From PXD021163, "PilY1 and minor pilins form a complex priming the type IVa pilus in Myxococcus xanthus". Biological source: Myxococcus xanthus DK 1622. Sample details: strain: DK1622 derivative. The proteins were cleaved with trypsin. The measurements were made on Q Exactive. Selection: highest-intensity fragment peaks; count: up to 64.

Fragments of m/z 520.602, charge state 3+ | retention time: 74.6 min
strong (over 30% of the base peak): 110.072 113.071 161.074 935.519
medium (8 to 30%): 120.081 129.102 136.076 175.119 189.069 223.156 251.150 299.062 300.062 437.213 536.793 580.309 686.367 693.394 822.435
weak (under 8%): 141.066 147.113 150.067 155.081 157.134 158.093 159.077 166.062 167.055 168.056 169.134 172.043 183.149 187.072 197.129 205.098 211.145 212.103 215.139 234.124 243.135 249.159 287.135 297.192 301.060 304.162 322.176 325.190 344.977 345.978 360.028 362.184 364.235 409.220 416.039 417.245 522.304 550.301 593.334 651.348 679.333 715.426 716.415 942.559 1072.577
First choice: GMGELHLEIYIER - firm
Modifications: none; Calculated mass: 1558.7814 Da; Share of listed intensity explained: 55%; Bond coverage: 10 of 12; Precursor neutral mass: 1558.784 Da; Residues the ladder does not order: G1-M2, G3-E4
Annotated peaks:
m/z 161.074: a2
m/z 110.072: imm. H
m/z 935.519: y7
m/z 822.435: y6
m/z 175.119: y1
m/z 251.150: internal LH
m/z 686.367: y11 2+
m/z 536.793: y8 2+
m/z 693.394: y5
m/z 580.309: y4
m/z 437.213: internal GELH
m/z 136.076: imm. Y
m/z 189.069: b2
m/z 223.156: internal LH-CO
m/z 1072.577: y8
m/z 187.072: internal GE
m/z 417.245: y3
m/z 304.162: y2
m/z 593.334: y9 2+
m/z 159.077: internal GE-CO
m/z 287.135: y2-NH3
m/z 215.139: internal EL-CO
m/z 364.235: internal LHL
m/z 158.093: y1-NH3
m/z 243.135: internal EL